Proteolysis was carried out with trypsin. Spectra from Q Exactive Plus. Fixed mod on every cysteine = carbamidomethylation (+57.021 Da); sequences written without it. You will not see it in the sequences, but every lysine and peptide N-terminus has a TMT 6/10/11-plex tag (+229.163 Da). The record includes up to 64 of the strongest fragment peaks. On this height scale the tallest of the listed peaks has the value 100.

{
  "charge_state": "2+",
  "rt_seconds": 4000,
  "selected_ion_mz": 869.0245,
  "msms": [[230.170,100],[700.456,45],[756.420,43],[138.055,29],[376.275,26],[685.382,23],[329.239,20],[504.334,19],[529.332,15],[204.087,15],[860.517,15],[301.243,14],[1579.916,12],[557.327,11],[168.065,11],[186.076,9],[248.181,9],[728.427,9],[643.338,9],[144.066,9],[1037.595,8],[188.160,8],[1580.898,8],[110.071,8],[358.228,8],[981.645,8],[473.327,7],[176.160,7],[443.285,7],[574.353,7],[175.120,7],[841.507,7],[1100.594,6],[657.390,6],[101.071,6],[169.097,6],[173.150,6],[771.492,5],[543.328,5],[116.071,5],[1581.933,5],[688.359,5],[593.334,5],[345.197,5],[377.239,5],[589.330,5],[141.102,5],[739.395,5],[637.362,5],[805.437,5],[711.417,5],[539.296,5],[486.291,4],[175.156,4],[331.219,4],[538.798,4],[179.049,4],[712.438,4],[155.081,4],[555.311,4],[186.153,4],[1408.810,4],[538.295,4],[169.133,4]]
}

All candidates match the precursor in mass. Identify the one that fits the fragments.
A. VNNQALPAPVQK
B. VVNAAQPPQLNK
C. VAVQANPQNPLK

Select A (VNNQALPAPVQK).

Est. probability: 0.99
Peak annotations:
- 376.275: y1 +K
- 504.334: y2 +Q
- 700.456: y4 +PV
- 771.492: y5 +A
- 1408.810: y11
- 329.239: b1 +V
- 443.285: b2 +N
- 557.327: b3 +N
- 685.382: b4 +Q
- 756.420: b5 +A
- 1037.595: b8 +LPA
- 739.395: b5-NH3
- 301.243: a1
- 529.332: a3
- 657.390: a4
- 728.427: a5
- 860.517: precursor-NH3++
- 101.071: imm(Q)
- 230.170: cleaved tag